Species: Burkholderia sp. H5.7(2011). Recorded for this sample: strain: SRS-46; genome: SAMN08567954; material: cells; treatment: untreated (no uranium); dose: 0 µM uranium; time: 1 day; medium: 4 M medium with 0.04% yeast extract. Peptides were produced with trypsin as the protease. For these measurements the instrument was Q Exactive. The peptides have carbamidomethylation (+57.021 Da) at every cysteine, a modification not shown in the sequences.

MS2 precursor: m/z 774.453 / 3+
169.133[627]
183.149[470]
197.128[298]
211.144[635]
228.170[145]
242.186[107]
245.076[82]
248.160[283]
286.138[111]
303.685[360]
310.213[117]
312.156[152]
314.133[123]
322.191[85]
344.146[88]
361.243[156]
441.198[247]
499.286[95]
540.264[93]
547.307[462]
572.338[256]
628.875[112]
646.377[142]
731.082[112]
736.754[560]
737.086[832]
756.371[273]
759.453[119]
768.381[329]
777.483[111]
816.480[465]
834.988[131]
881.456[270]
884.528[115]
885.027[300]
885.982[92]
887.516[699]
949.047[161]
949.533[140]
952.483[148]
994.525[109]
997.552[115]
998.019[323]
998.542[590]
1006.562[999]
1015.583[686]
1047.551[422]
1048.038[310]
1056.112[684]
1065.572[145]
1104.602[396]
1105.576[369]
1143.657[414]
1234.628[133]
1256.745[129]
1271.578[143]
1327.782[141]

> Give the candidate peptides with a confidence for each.
LPVDEVDLLALKQAGLVGELTK (prob. 0.99)

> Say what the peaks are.
- 169.133: PV-CO internal
- 183.149: a2
- 197.128: PV internal
- 211.144: b2
- 242.186: LK internal
- 245.076: DE internal
- 248.160: y2
- 286.138: VGE internal
- 310.213: b3
- 312.156: PVD internal
- 344.146: VDE internal
- 361.243: y3
- 441.198: PVDE internal
- 499.286: y10-H2O 2+
- 540.264: PVDEV internal
- 547.307: y5
- 572.338: y11 2+
- 628.875: y12 2+
- 646.377: y6
- 736.754: y21 3+
- 737.086: y21 3+ isotope
- 759.453: y7
- 768.381: b7
- 777.483: y15 2+
- 816.480: y8
- 834.988: y16 2+
- 881.456: b8
- 884.528: y17 2+
- 887.516: y9
- 949.047: y18 2+
- 997.552: y10-H2O
- 998.542: y10-NH3
- 1006.562: y19 2+
- 1015.583: y10
- 1056.112: y20 2+
- 1065.572: b10
- 1143.657: y11
- 1256.745: y12
- 1327.782: y13